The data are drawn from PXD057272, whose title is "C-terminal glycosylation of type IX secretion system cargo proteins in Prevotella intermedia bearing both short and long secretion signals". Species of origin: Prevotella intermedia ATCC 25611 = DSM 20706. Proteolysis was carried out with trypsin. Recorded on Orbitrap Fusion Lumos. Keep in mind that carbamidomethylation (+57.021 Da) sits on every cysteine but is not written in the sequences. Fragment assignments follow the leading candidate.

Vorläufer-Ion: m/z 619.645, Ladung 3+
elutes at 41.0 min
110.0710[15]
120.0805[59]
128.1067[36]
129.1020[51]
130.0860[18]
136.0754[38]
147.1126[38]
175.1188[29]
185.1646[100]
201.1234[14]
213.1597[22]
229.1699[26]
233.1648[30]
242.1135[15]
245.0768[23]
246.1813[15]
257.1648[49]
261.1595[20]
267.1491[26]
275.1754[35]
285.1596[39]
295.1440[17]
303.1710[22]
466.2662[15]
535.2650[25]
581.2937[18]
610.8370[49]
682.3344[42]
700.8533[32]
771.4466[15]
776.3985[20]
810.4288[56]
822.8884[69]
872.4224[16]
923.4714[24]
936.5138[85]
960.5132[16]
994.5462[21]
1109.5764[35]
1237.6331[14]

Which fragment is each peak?
175.1188 = y1, 535.2650 = y4, 682.3344 = y5, 810.4288 = y6, 994.5462 = y8, 1109.5764 = y9, 1237.6331 = y10, 700.8533 = y11++, 822.8884 = y13++, 872.4224 = y14++, 213.1597 = b2, 185.1646 = a2, 245.0768 = internal DE, 120.0805 = imm(F), 136.0754 = imm(Y)

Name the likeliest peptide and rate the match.
LVDEYQDAIKFTMQR
Reliability: firm

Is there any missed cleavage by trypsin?
Number missed: 1, directly after K10.

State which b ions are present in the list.
b2.

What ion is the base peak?
The peak at m/z 185.1646 comes from a2, that is, the first 2 residues (LV), charge 1+, minus CO.